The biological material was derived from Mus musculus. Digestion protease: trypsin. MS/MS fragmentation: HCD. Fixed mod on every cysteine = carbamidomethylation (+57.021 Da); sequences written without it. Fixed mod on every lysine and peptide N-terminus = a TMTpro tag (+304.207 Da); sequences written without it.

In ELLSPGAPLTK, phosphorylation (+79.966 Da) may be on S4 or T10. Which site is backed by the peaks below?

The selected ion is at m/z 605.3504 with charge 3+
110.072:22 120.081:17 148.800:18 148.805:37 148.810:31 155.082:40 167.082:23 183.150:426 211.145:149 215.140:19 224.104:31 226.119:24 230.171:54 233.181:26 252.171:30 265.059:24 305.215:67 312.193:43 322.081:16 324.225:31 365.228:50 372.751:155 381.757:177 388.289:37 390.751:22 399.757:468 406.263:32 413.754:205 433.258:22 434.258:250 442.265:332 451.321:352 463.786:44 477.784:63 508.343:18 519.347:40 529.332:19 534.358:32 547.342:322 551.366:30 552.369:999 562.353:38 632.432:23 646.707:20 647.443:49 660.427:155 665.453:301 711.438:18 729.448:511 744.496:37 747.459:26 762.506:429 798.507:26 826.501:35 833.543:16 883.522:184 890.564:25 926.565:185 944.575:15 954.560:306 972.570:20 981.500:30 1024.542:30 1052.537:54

Localized to S4: ELLS(+79.97)PGAPLTK. A fit to y2 at 552.369, y3 at 665.453 and y4 at 762.506 is obtained with S4 and not with T10.

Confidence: near certain, 99%
Labelled peaks:
- y1, 451.32
- y2, 552.37
- y3, 665.45
- y4, 762.51
- y4++, 381.76
- y5, 833.54
- y6, 890.56
- b1, 434.26
- b2, 547.34
- b3, 660.43
- b6, 981.50
- b7, 1052.54
- y2-H2O, 534.36
- y3-H2O, 647.44
- y3-H2O++, 324.23
- y4-H2O, 744.50
- y4-H2O++, 372.75
- b2-H2O, 529.33
- b4-H3PO4, 729.45
- b5-H3PO4, 826.50
- b6-H3PO4, 883.52
- b7-H3PO4, 954.56
- a1, 406.26
- a2, 519.35
- a3, 632.43
- a7, 1024.54
- int. PG, 155.08
- int. PL-CO, 183.15
- int. PL, 211.15
- int. LT, 215.14
- int. PGA, 226.12
- int. S(+79.97)P, 265.06
- int. PLT, 312.19
- int. S(+79.97)PG, 322.08
- cleaved tag, 305.22